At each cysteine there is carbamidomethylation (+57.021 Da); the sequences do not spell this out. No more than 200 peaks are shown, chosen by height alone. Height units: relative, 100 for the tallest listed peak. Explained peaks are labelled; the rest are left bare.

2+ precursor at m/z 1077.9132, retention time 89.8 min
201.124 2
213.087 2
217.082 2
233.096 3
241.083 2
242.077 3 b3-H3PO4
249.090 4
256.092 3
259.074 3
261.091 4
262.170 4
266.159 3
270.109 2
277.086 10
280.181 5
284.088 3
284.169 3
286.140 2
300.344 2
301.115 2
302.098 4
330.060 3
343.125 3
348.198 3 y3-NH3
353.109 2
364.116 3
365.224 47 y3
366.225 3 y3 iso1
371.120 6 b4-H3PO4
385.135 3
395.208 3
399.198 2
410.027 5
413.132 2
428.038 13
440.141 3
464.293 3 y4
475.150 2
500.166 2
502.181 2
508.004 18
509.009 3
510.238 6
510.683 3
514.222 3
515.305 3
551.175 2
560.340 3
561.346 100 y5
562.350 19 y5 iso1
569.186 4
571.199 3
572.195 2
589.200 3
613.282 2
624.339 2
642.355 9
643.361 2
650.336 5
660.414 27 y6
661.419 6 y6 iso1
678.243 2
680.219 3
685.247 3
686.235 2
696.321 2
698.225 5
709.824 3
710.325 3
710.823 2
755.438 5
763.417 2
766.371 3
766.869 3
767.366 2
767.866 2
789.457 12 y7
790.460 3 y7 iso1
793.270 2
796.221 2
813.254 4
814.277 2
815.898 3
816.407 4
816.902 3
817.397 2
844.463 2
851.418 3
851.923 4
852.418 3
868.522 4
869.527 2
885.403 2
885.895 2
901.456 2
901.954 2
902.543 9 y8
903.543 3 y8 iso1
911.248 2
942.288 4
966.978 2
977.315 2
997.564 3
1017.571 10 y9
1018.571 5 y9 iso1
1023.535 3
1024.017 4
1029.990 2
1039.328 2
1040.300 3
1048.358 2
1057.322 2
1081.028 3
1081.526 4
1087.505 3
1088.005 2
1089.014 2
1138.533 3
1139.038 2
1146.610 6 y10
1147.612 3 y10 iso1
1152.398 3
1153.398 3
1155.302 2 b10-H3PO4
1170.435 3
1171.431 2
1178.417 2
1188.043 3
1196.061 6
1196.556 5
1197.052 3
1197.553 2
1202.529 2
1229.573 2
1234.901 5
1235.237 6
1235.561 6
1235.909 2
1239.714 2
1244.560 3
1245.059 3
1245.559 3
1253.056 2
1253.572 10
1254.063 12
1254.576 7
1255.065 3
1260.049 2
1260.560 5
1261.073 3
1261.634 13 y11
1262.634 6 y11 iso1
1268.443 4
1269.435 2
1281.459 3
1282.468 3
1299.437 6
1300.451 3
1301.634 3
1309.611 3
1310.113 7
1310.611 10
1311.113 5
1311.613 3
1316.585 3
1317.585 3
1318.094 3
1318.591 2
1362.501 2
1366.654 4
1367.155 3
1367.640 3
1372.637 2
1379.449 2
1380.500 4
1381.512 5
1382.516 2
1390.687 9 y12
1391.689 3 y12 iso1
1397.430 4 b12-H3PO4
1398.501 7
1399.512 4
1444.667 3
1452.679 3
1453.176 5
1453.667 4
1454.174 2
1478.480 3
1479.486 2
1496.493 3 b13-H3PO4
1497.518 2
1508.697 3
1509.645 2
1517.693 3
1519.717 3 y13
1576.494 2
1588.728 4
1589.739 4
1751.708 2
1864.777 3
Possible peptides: {"GDS[+79.9663]ES[+79.9663]EEDEDLEVPVPSR[+6.0201]": "firm"}
Chemical formula: C74[13C]6H127N21O44P2; Monoisotopic mass: 2153.8022 Da; Backbone bonds with an ion: 11 of 17; Protein: cAMP-dependent protein kinase type II-alpha regulatory subunit (PRKAR2A, P13861); Protein positions: 76-93; Taxon: Homo sapiens; Residues the ladder does not order: G1-S5, P16-R18

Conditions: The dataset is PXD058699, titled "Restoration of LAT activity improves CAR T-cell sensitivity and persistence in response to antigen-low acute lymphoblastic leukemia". The sample was prepared from Homo sapiens. Sample conditions: strain: Jurkat (CD22BBz CAR clone) co-incubated with NALM6; material: cells; time: 15 min co-incubation; extract: phosphopeptides (TiO2 and Fe-NTA enrichment); fraction: high pH fraction 6. Proteins were subjected to digestion with trypsin. These are HCD spectra acquired on Q Exactive HF-X.